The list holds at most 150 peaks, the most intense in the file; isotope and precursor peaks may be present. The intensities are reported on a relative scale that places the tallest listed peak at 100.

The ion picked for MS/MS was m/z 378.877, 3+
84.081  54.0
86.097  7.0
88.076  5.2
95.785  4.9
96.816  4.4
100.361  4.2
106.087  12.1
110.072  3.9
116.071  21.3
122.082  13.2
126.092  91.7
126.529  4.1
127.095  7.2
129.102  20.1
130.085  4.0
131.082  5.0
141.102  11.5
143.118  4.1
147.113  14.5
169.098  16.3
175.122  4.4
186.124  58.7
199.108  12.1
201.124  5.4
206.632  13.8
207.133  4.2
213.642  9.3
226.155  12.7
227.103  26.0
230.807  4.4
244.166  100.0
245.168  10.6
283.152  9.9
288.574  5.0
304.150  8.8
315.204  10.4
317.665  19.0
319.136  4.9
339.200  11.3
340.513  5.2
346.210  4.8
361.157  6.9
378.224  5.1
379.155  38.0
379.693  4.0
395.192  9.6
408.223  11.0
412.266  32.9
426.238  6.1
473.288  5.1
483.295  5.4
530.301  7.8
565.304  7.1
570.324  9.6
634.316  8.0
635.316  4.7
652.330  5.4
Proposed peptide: PEPAK(ac)SAPAPK
Confidence: 99%
Mods: acetylation on K5
Formula: C51H83N13O16
Monoisotopic mass: 1133.6081 Da
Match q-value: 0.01
Fragment matches: 84.081 imm K-NH3, 126.092 imm K(ac)-NH3, 127.095 imm K(ac)-NH3 iso1, 129.102 y1-H2O+, 130.085 y1-NH3+, 143.118 imm K(ac), 147.113 y1+, 199.108 a2+, 206.632 y4++, 207.133 y4++ iso1, 226.155 y2-H2O+, 227.103 b2+, 244.166 y2+, 245.168 y2+ iso1, 283.152 b5++, 315.204 y3+, 317.665 b6-H2O++, 395.192 b4+, 426.238 internal PAK(ac)S, 483.295 y5+, 565.304 b5+, 570.324 y6+, 634.316 b6-H2O+, 635.316 b6-H2O+ iso1, 652.330 b6+

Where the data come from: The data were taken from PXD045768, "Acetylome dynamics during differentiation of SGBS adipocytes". Sample: Homo sapiens. Experimental condition: strain: SGBS; material: differentiating adipocytes (cells); treatment: adipogenic differentiation; extract: acetyl-lysine immunoaffinity enriched peptides. For digestion, trypsin was used. The spectra were recorded on Q Exactive HF.